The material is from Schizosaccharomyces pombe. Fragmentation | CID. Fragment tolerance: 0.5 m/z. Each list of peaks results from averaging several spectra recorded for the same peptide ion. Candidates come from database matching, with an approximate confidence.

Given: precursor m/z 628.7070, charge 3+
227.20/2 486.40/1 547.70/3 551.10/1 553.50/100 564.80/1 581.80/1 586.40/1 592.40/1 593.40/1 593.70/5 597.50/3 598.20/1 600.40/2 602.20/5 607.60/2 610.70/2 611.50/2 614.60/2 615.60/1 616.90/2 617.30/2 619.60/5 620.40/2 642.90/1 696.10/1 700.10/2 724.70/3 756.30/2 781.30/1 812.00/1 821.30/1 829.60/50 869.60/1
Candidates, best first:
1) LIPIGTVIHAIGVNPNQK [99%]
Chemical formula: C86H146N24O23; Calculated mass: 1883.0993 Da; Bonds covered: 5 of 17; Protein: Large ribosomal subunit protein uL2m (rml2, Q9Y7P4); Protein positions: 216-233; Protein's organism: Schizosaccharomyces pombe; Stretches of unproven order: P3-I4, G5-I11, V13-N14, P15-K18
Interpreted peaks:
227.20/2[?] 486.40/1[?] 547.70/3[?] 551.10/1[?] 553.50/100[y16 3+] 564.80/1[?] 581.80/1[?] 586.40/1[?] 592.40/1[?] 593.40/1[?] 593.70/5[b12 2+] 597.50/3[?] 598.20/1[?] 600.40/2[?] 602.20/5[?] 607.60/2[?] 610.70/2[?] 611.50/2[?] 614.60/2[?] 615.60/1[?] 616.90/2[?] 617.30/2[?] 619.60/5[?] 620.40/2[?] 642.90/1[?] 696.10/1[?] 700.10/2[b14 2+] 724.70/3[y14 2+] 756.30/2[y7] 781.30/1[?] 812.00/1[?] 821.30/1[?] 829.60/50[y16 2+] 869.60/1[?]